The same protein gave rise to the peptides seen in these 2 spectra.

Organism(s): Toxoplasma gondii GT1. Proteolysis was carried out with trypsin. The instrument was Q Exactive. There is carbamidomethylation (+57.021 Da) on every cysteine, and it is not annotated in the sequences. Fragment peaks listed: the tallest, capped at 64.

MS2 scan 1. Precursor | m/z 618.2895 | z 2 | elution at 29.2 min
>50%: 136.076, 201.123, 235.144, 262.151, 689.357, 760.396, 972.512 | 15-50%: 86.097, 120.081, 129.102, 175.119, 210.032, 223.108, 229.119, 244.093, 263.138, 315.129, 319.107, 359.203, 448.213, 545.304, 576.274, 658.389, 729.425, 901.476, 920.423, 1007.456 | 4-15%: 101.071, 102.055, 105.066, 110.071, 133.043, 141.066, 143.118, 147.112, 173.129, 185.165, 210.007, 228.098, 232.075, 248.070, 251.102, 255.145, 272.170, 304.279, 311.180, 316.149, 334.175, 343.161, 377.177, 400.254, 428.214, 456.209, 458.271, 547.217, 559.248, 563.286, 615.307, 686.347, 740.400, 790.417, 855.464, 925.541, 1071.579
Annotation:
| m/z | ion |
|---|---|
| 175.119 | y1 +R |
| 262.151 | y2 +S |
| 377.177 | y3 +D |
| 448.213 | y4 +A |
| 576.274 | y5 +Q |
| 689.357 | y6 +I |
| 760.396 | y7 +A |
| 920.423 | y8 +C |
| 1007.456 | y9 +S |
| 229.119 | b2 +DL |
| 316.149 | b3 +S |
| 547.217 | b5 +CA |
| 559.248 | y5-NH3 |
| 201.123 | a2 |
| 315.129 | int. QAD |
| 319.107 | int. SCA |
| 428.214 | int. IQAD |
| 86.097 | imm L/I |
| 101.071 | imm Q |
| 133.043 | imm C(cam) |
Candidate peptides: {"DLSCAIQADSR": 0.99}

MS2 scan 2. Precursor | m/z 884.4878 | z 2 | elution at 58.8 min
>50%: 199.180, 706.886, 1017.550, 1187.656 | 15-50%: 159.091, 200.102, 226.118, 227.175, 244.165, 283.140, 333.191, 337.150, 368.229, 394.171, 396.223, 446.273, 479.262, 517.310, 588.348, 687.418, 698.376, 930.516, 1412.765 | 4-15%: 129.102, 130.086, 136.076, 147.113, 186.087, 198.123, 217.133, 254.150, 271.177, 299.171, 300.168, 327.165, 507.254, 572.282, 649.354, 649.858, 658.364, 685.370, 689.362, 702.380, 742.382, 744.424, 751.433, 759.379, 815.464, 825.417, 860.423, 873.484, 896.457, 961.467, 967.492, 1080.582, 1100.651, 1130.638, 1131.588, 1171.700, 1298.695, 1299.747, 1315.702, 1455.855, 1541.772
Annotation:
| m/z | ion |
|---|---|
| 147.113 | y1 +K |
| 333.191 | y2 +W |
| 446.273 | y3 +L |
| 517.310 | y4 +A |
| 588.348 | y5 +A |
| 687.418 | y6 +V |
| 930.516 | y8 +GW |
| 1017.550 | y9 +S |
| 1130.638 | y10 +I |
| 1187.656 | y11 +G |
| 1315.702 | y12 +Q |
| 658.364 | y12++ |
| 1412.765 | y13 +P |
| 706.886 | y13++ |
| 227.175 | b2 +LI |
| 751.433 | b7 |
| 129.102 | y1-H2O |
| 130.086 | y1-NH3 |
| 1298.695 | y12-NH3 |
| 649.354 | y12-H2O++ |
| 698.376 | y13-NH3++ |
| 199.180 | a2 |
| 186.087 | int. QG |
| 198.123 | int. PQ-CO |
| 226.118 | int. PQ |
| 283.140 | int. PQG |
| 299.171 | int. QGI |
| 300.168 | int. LW |
| 396.223 | int. PQGI |
| 159.091 | imm W |
| 649.858 | y12-H2O++ M+1 |
Candidate peptides: {"LIEPQGISGWVAALWK": 0.90}

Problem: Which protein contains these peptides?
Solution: Chitinase-like protein CLP1 (TGGT1_293770, A0A125YKR7).

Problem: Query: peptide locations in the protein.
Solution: DLSCAIQADSR (125-135), LIEPQGISGWVAALWK (234-249).

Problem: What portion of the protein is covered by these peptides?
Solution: A total of 27 of 714 residues (4%).